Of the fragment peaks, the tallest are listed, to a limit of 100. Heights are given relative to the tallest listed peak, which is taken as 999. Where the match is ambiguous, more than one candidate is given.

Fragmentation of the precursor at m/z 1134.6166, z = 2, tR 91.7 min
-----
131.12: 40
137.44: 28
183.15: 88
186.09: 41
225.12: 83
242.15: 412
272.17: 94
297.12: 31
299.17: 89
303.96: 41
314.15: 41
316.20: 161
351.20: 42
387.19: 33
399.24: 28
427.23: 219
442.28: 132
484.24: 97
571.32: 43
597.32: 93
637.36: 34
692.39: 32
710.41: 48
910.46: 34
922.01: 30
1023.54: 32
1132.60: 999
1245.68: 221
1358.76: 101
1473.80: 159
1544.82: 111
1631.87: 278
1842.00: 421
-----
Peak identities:
  186.09 internal-QG
  225.12 b2-17
  242.15 b2
  272.17 y2
  299.17 b3
  314.15 internal-QGQ
  387.19 internal-ISAD
  399.24 a4
  427.23 b4
  442.28 y4
  484.24 internal-PISAD
  571.32 y5
  597.32 internal-PISADL
  637.36 b6
  910.46 b9
  1023.54 b10
  1132.60 y10
  1245.68 y11
  1358.76 y12
  1473.80 y13
  1544.82 y14
  1631.87 y15
  1842.00 y17
Matches:
1. LQGQPISADLLPSTYIEGLPR (confidence 99%)
Chemical formula: C102H166N26O32
Precursor error: +1.1 ppm
Bond coverage: 12 of 20
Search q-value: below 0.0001
Organism: Mus musculus
Neutral mass: 2267.219 Da
Order not shown by the fragments: L1-Q2, P5-I6, P12-I16, G18-L19, P20-R21

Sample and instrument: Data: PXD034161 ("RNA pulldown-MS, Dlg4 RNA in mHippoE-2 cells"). Species: Mus musculus. Recorded for this sample: strain: mHippoE-2; material: hippocampal cell line lysate; extract: RNA pulldown, streptavidin-agarose, biotin elution. Protease: trypsin. These spectra were measured on Q Exactive HF.